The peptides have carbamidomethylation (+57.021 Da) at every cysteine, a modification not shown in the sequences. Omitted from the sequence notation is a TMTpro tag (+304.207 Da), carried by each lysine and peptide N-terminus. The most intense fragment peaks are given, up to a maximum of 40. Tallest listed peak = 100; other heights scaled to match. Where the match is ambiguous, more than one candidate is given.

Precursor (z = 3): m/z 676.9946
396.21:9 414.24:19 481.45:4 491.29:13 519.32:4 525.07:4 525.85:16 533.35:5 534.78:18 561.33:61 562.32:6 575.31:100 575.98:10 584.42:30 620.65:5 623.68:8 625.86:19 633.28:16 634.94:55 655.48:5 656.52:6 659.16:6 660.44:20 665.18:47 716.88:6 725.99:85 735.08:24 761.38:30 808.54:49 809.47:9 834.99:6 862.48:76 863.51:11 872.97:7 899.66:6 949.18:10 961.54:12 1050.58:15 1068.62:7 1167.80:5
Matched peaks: 414.24 -> y3, 561.33 -> y4, 761.38 -> y6, 862.48 -> y7, 961.54 -> y8, 481.45 -> y8²⁺, 525.07 -> y9²⁺, 533.35 -> b2, 491.29 -> b6²⁺, 1068.62 -> b7, 534.78 -> b7²⁺, 1167.80 -> b8, 584.42 -> b8²⁺, 634.94 -> b9²⁺, 735.08 -> b11²⁺, 808.54 -> b12²⁺, 872.97 -> b13²⁺, 396.21 -> y3-H2O, 1050.58 -> b7-H2O, 525.85 -> b7-H2O²⁺, 575.31 -> b8-H2O²⁺, 625.86 -> b9-H2O²⁺, 725.99 -> b11-H2O²⁺, 562.32 -> y4 M+1, 863.51 -> y7 M+1
First choice: EVFEDGSVTSLFEEH
Match confidence: very high, 99%
PTMs: only the fixed ones
Formula: C84[13C]7H134N18[15N]2O32
Matched intensity: 81%
Backbone bonds with an ion: 8 of 14
Source protein: Ribose-phosphate pyrophosphokinase (prs, A0A5P2AUE4)

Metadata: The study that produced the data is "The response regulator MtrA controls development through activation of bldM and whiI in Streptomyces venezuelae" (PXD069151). Organism: Streptomyces venezuelae. The study asks how the response regulator MtrA controls development in Streptomyces venezuelae, whose deletion mutant is bald on R2YE but sporulates on MYM agar. Wild-type and mtrA deletion strains were grown on MYM or R2YE (without glucose) agar and compared by TMT-multiplexed proteomics. Conditions of this sample: strain: NRRL B-65442; material: mycelium from agar colonies; time: 5 days; mixed channels: wild type and mtrA deletion, each on MYM agar and R2YE agar; genome: NZ_CP018074.1. Enzyme used for proteolysis: trypsin. The peptide ions were fragmented by CID; the mass spectrometer was Orbitrap Eclipse. MS2 resolution: low (0.5 m/z tolerance).